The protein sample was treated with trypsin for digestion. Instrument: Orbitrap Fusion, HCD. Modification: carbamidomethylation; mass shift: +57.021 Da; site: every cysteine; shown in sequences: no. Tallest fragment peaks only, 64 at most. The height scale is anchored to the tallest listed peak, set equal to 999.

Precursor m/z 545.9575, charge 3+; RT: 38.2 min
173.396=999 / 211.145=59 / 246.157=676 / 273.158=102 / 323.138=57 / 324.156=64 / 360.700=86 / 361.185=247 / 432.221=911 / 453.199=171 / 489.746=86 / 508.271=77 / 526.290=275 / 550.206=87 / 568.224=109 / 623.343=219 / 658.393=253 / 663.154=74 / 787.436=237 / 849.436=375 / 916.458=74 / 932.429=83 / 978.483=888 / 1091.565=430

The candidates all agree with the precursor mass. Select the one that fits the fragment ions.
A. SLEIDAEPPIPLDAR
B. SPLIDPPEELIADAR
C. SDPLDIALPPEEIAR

It is B, SPLIDPPEELIADAR. Matched b and y fragment ions: 2 for A, 11 for B and 1 for C.

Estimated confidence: very strong
Fragment assignments: 211.145: internal PL | 246.157: y2 | 273.158: y5 2+ | 324.156: internal PPE | 361.185: y3 | 432.221: y4 | 453.199: internal PPEE | 526.290: b5 | 623.343: b6 | 658.393: y6 | 787.436: y7 | 849.436: b8 | 978.483: b9 | 1091.565: b10